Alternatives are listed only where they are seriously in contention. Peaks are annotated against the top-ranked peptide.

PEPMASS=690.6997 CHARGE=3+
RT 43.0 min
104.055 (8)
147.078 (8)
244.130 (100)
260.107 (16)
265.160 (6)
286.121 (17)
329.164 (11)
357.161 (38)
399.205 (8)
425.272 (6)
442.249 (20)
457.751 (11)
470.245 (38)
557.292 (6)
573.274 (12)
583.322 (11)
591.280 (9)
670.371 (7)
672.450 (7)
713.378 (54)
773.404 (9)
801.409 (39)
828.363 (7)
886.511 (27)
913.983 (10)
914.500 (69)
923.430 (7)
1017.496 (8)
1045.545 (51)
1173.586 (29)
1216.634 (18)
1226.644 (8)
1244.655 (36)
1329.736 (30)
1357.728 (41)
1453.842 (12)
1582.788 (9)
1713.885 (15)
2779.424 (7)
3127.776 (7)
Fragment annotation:
104.055	imm. M
147.078	y1
244.130	y2
260.107	int. MQ
286.121	int. PMG
357.161	int. PMGA
399.205	int. LPMG
457.751	b8 2+
470.245	int. PMGAL
573.274	b5-H2O
591.280	b5
670.371	b12-H2O 2+
713.378	y7
801.409	b7
886.511	a8
913.983	b17 2+
914.500	b8
1045.545	b9
1173.586	b10
1216.634	a11
1226.644	b11-H2O
1244.655	b11
1329.736	a12
1357.728	b12
1713.885	b16
Sequences that fit:
* MRMATPLLMQALPMGALPQ - confident
Mods: none
Backbone bonds with an ion: 10 of 18
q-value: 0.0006
Source protein: HLA class II histocompatibility antigen gamma chain (CD74, P04233)
Protein positions: 107-125
Taxon: Homo sapiens

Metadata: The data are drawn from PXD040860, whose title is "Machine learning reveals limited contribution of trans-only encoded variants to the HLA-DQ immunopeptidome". Sample from Homo sapiens. Recorded for this sample: run type: fraction series; strain: IHW09023; material: HLA-homozygous B lymphoblastoid cells; medium: RPMI with 15% fetal bovine serum and sodium pyruvate; extract: HLA-DQ-bound peptides (SPVL3 antibody affinity eluate); fraction: RP-HPLC fraction 26. The samples were not digested with a protease. The spectra were recorded on TripleTOF 5600.